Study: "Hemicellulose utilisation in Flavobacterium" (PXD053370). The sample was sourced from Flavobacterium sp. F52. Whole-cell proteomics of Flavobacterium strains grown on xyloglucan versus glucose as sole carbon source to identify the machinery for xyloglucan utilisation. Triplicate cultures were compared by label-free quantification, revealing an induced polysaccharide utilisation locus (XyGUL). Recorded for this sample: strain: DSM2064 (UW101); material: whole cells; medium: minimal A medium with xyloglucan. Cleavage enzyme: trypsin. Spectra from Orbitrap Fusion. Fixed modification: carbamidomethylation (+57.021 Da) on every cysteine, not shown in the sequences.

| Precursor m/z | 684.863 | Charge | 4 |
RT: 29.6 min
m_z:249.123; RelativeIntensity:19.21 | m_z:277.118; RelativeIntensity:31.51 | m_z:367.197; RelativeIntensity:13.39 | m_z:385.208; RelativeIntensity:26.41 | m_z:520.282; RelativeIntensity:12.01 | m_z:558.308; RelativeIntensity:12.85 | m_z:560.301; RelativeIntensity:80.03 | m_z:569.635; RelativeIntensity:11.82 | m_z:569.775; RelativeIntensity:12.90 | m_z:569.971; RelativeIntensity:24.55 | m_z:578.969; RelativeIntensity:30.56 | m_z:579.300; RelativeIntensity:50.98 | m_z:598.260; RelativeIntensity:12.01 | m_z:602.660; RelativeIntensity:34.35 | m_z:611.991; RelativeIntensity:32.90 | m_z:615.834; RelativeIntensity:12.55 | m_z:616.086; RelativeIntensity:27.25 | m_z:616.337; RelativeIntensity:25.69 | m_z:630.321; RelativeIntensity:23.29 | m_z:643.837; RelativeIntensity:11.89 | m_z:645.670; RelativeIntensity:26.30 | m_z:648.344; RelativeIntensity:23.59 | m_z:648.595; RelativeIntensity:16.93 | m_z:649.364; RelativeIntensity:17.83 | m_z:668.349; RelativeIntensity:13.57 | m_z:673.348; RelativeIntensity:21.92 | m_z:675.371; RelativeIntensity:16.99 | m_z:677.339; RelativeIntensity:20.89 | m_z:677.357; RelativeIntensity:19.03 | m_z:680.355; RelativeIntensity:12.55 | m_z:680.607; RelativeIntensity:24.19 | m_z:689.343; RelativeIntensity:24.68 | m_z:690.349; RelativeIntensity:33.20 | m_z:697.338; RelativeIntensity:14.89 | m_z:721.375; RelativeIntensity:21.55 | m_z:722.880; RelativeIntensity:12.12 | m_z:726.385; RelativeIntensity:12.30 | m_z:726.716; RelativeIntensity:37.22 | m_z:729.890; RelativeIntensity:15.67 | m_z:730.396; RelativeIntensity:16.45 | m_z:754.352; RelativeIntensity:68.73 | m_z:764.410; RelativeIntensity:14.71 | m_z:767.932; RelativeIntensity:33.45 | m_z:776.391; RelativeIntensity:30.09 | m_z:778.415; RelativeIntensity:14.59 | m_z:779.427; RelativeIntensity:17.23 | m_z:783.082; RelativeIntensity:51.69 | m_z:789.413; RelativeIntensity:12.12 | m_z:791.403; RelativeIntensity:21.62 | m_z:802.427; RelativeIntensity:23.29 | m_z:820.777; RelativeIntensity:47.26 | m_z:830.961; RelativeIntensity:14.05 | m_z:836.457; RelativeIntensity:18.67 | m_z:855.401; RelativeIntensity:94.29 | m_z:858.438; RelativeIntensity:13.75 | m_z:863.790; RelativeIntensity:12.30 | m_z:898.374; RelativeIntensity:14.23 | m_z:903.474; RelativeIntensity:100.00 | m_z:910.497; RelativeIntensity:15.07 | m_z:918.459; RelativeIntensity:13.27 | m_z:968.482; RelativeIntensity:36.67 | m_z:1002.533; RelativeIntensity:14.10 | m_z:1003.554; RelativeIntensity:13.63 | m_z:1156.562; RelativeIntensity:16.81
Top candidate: FELGKDVEFHGKPLHVTIEPNTTK
How sure: 0.99
Chemical formula: C125H194N32O37; Intensity explained: 50%; Backbone bonds with an ion: 15 of 23
Peak identities: [(249.123, "a2"), (277.118, "b2"), (560.301, "y5"), (578.969, "b15^3+"), (579.300, "b15^3+ M+1"), (611.991, "b16^3+"), (615.834, "y22^4+"), (616.086, "y22^4+ M+1"), (616.337, "y22^4+ M+2"), (645.670, "b17^3+"), (675.371, "y12^2+"), (680.355, "parent-H2O^4+"), (680.607, "parent-NH3^4+"), (689.343, "y6"), (690.349, "b6"), (721.375, "y19^3+"), (726.385, "b19^3+"), (767.932, "y14^2+"), (783.082, "y21^3+"), (789.413, "b7"), (802.427, "y7"), (820.777, "y22^3+"), (836.457, "y15^2+"), (863.790, "y23^3+"), (903.474, "y8"), (918.459, "b8"), (1002.533, "y9")]
Likely interfering peptide: LTSTITGVEM[+15.9949]FR, 2+, precursor 685.85. Ions: y4 598.260, y6 754.352, y7 855.401, y8 968.482, y10 1156.562